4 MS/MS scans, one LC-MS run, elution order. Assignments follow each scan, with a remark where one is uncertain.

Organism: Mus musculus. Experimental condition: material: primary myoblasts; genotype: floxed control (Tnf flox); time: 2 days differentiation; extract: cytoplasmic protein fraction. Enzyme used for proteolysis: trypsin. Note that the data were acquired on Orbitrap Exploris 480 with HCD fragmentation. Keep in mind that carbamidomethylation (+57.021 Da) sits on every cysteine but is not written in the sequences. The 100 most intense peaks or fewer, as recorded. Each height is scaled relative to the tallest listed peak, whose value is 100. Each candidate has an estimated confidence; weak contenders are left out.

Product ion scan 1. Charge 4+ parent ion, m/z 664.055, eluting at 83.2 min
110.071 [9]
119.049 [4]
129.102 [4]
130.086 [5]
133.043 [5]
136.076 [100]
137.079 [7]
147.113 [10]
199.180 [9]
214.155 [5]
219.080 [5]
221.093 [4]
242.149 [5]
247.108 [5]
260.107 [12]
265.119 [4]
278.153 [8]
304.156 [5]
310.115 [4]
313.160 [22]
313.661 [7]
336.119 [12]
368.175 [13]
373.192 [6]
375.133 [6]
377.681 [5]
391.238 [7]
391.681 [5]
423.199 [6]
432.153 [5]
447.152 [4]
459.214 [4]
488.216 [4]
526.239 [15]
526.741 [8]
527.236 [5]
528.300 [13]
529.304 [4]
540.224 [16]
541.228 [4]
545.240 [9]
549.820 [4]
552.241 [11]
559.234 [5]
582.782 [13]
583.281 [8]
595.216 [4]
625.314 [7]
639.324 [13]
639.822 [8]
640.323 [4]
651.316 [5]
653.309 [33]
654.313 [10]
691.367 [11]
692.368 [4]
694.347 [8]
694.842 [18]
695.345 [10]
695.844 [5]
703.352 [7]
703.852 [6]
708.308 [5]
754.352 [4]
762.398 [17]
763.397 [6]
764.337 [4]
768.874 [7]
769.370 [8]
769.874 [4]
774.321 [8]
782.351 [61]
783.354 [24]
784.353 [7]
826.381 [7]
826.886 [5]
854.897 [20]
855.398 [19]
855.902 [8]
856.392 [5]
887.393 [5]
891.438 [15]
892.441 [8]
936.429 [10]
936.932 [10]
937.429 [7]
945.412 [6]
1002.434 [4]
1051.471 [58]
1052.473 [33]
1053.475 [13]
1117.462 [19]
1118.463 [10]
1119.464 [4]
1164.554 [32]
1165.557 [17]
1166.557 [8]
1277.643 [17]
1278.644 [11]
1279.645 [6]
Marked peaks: 147.113 y1+ +K, 278.153 y2+ +M, 391.238 y3+ +L, 528.300 y4+ +H, 762.398 y6+ +AY, 891.438 y7+ +E, 1051.471 y8+ +C, 526.239 y8++, 1164.554 y9+ +I, 582.782 y9++, 1277.643 y10+ +L, 639.324 y10++, 703.352 y11++ +Q, 768.874 y12++ +M, 826.381 y13++ +D, 854.897 y14++ +G, 936.429 y15++ +Y, 368.175 b3+ +MVH, 540.224 b5+ +N(+0.98)G, 653.309 b6+ +I, 782.351 b7+ +E, 391.681 b7++, 945.412 b8+ +Y, 1002.434 b9+ +G, 1117.462 b10+ +D, 559.234 b10++, 129.102 y1-H2O+, 130.086 y1-NH3+, 373.192 y6-NH3++, 694.347 y11-H2O++, 694.842 y11-NH3++, 764.337 b7-H2O+, 625.314 a6+, 754.352 a7+, 214.155 internal-QL-CO, 221.093 internal-YG, 242.149 internal-QL, 260.107 internal-MQ, 310.115 internal-HN(+0.98)G, 336.119 internal-YGD, 375.133 internal-DMQ, 423.199 internal-HN(+0.98)GI, 432.153 internal-GDMQ, 488.216 internal-DMQL, 110.071 imm. H, 133.043 imm. C(cam), 136.076 imm. Y, 137.079 imm. Y 13C, 526.741 y8++ 13C, 529.304 y4+ 13C, 541.228 b5+ 13C, 583.281 y9++ 13C, 639.822 y10++ 13C, 640.323 y10++ 13C2, 654.313 b6+ 13C, 695.345 y11-NH3++ 13C, 695.844 y11-NH3++ 13C2, 703.852 y11++ 13C, 763.397 y6+ 13C, 769.370 y12++ 13C, 769.874 y12++ 13C2, 783.354 b7+ 13C, 784.353 b7+ 13C2, 826.886 y13++ 13C, 855.398 y14++ 13C, 855.902 y14++ 13C2, 892.441 y7+ 13C, 936.932 y15++ 13C, 937.429 y15++ 13C2, 1052.473 y8+ 13C, 1053.475 y8+ 13C2, 1118.463 b10+ 13C, 1119.464 b10+ 13C2, 1165.557 y9+ 13C, 1166.557 y9+ 13C2, 1278.644 y10+ 13C, 1279.645 y10+ 13C2
Putative peptide: MVHN(+0.98)GIEYGDMQLICEAYHLMK (high)
Calculated monoisotopic mass: 2652.1845 Da
Residues the ladder does not order: M1-H3, N4-G5, A17-Y18

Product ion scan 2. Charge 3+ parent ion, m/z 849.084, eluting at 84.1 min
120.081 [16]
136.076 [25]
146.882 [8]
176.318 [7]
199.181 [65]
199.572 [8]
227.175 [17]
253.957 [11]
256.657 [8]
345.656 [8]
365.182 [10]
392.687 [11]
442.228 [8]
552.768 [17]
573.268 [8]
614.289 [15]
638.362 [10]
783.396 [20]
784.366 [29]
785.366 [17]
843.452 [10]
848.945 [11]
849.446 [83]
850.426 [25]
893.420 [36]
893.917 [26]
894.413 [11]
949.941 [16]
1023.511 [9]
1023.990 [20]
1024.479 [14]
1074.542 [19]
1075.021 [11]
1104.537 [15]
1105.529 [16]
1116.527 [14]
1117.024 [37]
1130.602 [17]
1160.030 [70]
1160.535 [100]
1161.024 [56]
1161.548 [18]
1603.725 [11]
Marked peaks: 365.182 y3+ +SMK, 1104.537 y11+, 552.768 y11++, 893.420 y18++, 949.941 y19++ +I, 1116.527 y22++ +GEF, 1160.030 y23++ +S, 227.175 b2+ +LI, 199.181 a2+, 120.081 imm. F, 893.917 y18++ 13C, 894.413 y18++ 13C2, 1160.535 y23++ 13C
Putative peptide: LISGEFIGALAMSEPNAGSDVVSMK with a sodium ion in place of a proton (+21.982 Da); the site is not settled (low)

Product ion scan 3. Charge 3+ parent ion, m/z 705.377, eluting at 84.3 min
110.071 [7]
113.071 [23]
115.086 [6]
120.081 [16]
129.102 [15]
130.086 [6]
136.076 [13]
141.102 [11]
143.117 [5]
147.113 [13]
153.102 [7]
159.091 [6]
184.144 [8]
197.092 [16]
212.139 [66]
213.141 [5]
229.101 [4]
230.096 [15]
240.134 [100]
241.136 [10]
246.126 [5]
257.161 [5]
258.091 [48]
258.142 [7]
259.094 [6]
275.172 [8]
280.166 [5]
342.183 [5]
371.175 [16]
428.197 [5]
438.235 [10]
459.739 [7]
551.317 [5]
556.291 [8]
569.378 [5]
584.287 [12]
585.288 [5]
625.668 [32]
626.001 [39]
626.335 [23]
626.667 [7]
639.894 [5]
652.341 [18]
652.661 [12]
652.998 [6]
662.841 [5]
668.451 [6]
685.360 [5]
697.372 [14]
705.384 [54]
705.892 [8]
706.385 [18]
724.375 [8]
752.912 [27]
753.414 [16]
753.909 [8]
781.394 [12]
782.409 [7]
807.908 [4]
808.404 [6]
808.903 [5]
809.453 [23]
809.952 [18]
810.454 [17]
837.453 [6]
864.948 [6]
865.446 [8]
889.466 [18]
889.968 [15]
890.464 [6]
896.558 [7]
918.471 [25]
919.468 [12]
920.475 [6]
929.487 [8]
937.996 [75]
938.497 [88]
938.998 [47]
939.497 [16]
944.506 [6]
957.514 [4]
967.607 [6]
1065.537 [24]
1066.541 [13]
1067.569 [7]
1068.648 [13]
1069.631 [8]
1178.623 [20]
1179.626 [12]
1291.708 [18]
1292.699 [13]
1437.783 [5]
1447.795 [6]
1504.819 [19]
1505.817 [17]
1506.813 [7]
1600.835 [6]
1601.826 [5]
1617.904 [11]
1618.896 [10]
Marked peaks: 147.113 y1+ +K, 275.172 y2+ +Q, 438.235 y3+ +Y, 551.317 y4+ +L, 918.471 y7+ +HET, 459.739 y7++, 1065.537 y8+ +F, 1178.623 y9+ +L, 1291.708 y10+ +I, 1447.795 y12+ +GV, 1504.819 y13+ +G, 752.912 y13++, 1617.904 y14+ +I, 809.453 y14++, 889.466 y15++ +C, 937.996 y16++ +P, 625.668 y16+++, 240.134 b2+ +(+26.02)-VN, 782.409 b14++, 129.102 y1-H2O+, 130.086 y1-NH3+, 257.161 y2-H2O+, 258.142 y2-NH3+, 929.487 y16-NH3++, 212.139 a2+, 230.096 internal-PC-CO, 258.091 internal-PC, 371.175 internal-PCI, 428.197 internal-PCIG, 584.287 internal-PCIGGV, 110.071 imm. H, 120.081 imm. F, 136.076 imm. Y, 213.141 a2+ 13C, 241.136 b2+ 13C, 259.094 internal-PC 13C, 585.288 internal-PCIGGV 13C, 626.001 y16+++ 13C, 626.335 y16+++ 13C2, 626.667 y16+++ 13C3, 753.414 y13++ 13C, 753.909 y13++ 13C2, 809.952 y14++ 13C, 810.454 y14++ 13C2, 889.968 y15++ 13C, 890.464 y15++ 13C2, 919.468 y7+ 13C, 920.475 y7+ 13C2, 938.497 y16++ 13C, 938.998 y16++ 13C2, 939.497 y16++ 13C3, 1066.541 y8+ 13C, 1179.626 y9+ 13C, 1505.817 y13+ 13C, 1506.813 y13+ 13C2, 1618.896 y14+ 13C
Putative peptide: (+26.02)-VNPCIGGVILFHETLYQK (medium)

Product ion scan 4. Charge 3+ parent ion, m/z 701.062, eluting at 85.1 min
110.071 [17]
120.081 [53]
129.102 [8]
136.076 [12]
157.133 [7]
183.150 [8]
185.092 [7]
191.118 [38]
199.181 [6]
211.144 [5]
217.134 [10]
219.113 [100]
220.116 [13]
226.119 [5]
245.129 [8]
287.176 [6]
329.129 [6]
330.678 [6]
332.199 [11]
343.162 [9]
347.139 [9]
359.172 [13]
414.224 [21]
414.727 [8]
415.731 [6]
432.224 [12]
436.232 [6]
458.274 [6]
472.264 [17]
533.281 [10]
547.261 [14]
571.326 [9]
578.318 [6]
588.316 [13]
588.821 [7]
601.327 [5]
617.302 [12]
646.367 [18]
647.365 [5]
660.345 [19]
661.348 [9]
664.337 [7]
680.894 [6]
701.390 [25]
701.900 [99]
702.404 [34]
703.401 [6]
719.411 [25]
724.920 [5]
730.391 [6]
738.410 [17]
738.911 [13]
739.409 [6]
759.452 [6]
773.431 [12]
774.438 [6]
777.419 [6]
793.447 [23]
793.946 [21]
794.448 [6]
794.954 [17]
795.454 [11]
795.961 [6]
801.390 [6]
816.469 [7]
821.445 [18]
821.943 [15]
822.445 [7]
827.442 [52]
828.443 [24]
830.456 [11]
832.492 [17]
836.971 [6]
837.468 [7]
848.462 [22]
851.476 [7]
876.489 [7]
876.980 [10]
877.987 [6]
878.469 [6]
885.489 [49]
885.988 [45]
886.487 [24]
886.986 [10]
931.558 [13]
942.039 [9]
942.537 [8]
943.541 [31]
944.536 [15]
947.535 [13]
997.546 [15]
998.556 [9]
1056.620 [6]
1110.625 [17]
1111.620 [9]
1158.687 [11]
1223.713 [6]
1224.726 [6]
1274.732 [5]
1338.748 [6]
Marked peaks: 432.224 y3+ +HIY, 617.302 y5+ +GQ, 730.391 y6+ +I, 827.442 y7+ +P, 414.224 y7++, 997.546 y9+ +GL, 1110.625 y10+ +L, 1223.713 y11+ +I, 680.894 y12++ +H, 793.447 y14++ +PQ, 836.971 y15++ +S, 885.489 y16++ +P, 942.039 y17++ +L, 219.113 b2+ +FA, 332.199 b3+ +L, 878.469 b8+, 1274.732 b12+, 876.489 y16-H2O++, 876.980 y16-NH3++, 191.118 a2+, 183.150 internal-LP-CO, 185.092 internal-PS, 211.144 internal-LP, 226.119 internal-PQ, 436.232 internal-IGQH, 533.281 internal-PIGQH, 547.261 internal-PSPQH, 646.367 internal-PQHILG, 660.345 internal-PSPQHI, 110.071 imm. H, 120.081 imm. F, 136.076 imm. Y, 220.116 b2+ 13C, 414.727 y7++ 13C, 647.365 internal-PQHILG 13C, 661.348 internal-PSPQHI 13C, 793.946 y14++ 13C, 794.448 y14++ 13C2, 828.443 y7+ 13C, 837.468 y15++ 13C, 885.988 y16++ 13C, 886.487 y16++ 13C2, 886.986 y16++ 13C3, 942.537 y17++ 13C, 998.556 y9+ 13C, 1111.620 y10+ 13C, 1224.726 y11+ 13C
Putative peptide: FALPSPQHILGLPIGQHIY (high)
Calculated monoisotopic mass: 2100.1520 Da
Residues the ladder does not order: F1-A2, P6-Q7, G11-L12, G15-Q16, H17-Y19